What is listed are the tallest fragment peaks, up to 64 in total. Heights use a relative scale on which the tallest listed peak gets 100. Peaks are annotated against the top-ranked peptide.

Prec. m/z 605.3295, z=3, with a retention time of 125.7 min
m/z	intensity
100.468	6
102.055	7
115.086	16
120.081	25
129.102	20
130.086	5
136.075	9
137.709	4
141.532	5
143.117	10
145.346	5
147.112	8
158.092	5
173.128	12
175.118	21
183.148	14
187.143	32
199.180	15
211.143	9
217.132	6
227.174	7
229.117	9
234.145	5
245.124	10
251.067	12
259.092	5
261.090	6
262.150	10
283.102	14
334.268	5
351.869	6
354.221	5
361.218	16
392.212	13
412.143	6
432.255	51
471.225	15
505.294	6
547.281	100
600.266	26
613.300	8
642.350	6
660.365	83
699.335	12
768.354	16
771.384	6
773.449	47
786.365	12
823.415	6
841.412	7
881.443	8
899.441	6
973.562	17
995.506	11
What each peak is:
102.055 → imm E
115.086 → a2
158.092 → y1-NH3
175.118 → y1
183.148 → PL-CO internal
199.180 → LL-CO internal
211.143 → PL internal
227.174 → LL internal
229.117 → EV internal
245.124 → y2-NH3
259.092 → EE internal
261.090 → ME internal
262.150 → y2
361.218 → y3
432.255 → y4
471.225 → PLME internal
547.281 → y5
600.266 → PLMEE internal
613.300 → b6
642.350 → y6-H2O
660.365 → y6
699.335 → PLMEEV internal
773.449 → y7
841.412 → b8
973.562 → y9
Suggested sequence: AAPLMEEVSLLIDAVSR 0.99
Modified residues: none
Formula: C79H136N20O26S
Theoretical neutral mass: 1812.9655 Da
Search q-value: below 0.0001
Order taken from the database: A1-E6, E7-V8, S9-L10

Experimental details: Sample conditions: organism: Arabidopsis thaliana; strain: Col-0; material: purified chloroplasts from rosette leaves; time: about 9 weeks after sowing; medium: potting mix, short day (10 h light); extract: PreOmics iST lysis, S-trap tryptic digest. Digestion enzyme: trypsin. Spectra were recorded on Q Exactive HF using HCD fragmentation.